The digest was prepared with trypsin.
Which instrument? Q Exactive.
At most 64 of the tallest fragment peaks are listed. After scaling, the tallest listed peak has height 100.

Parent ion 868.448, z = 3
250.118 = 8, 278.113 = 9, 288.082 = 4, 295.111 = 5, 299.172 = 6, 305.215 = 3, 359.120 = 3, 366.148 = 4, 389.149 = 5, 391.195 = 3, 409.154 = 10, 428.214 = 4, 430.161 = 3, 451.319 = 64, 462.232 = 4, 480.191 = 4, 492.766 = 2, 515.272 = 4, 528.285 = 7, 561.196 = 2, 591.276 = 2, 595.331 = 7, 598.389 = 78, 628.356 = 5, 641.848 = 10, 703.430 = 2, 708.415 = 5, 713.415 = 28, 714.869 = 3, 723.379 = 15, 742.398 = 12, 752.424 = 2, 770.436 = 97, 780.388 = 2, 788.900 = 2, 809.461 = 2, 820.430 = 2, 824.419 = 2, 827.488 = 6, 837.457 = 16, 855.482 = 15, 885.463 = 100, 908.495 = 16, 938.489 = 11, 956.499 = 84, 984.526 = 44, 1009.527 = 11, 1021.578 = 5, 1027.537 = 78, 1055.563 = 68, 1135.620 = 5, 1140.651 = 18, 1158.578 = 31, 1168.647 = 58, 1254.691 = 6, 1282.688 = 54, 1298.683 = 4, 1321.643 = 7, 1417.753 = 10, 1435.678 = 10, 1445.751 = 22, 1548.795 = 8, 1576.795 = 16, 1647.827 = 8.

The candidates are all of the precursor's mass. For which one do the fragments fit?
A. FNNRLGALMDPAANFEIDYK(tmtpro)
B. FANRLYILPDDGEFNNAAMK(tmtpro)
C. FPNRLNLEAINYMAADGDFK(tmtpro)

Selected: C, FPNRLNLEAINYMAADGDFK(tmtpro). Matched fragment ions of the b and y series: 1 for A, 1 for B and 27 for C.

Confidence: almost certain
Peak annotations:
250.12 → internal NY-CO
278.11 → internal NY
288.08 → internal DGD
295.11 → internal YM
299.17 → internal AIN
305.22 → cleaved tag
359.12 → internal ADGD
366.15 → internal YMA
389.15 → internal MAAD
391.20 → internal INY
409.15 → internal NYM
428.21 → internal NLEA
451.32 → y1
462.23 → internal AINY
480.19 → internal NYMA
492.77 → b8^2
515.27 → b4
528.29 → b9^2
595.33 → internal PNRLN
598.39 → y2
628.36 → b5
641.85 → b11^2
708.42 → internal PNRLNL
713.42 → y3
714.87 → b12-NH3^2
723.38 → b12^2
742.40 → b6
752.42 → y4-H2O
770.44 → y4
780.39 → b13-NH3^2
788.90 → b13^2
824.42 → b14^2
827.49 → a7
855.48 → b7
885.46 → y5
938.49 → y6-H2O
956.50 → y6
984.53 → b8
1009.53 → y7-H2O
1027.54 → y7
1055.56 → b9
1140.65 → a10
1158.58 → y8
1168.65 → b10
1254.69 → a11
1282.69 → b11
1321.64 → y9
1417.75 → a12
1435.68 → y10
1445.75 → b12
1548.80 → a13
1576.80 → b13
1647.83 → b14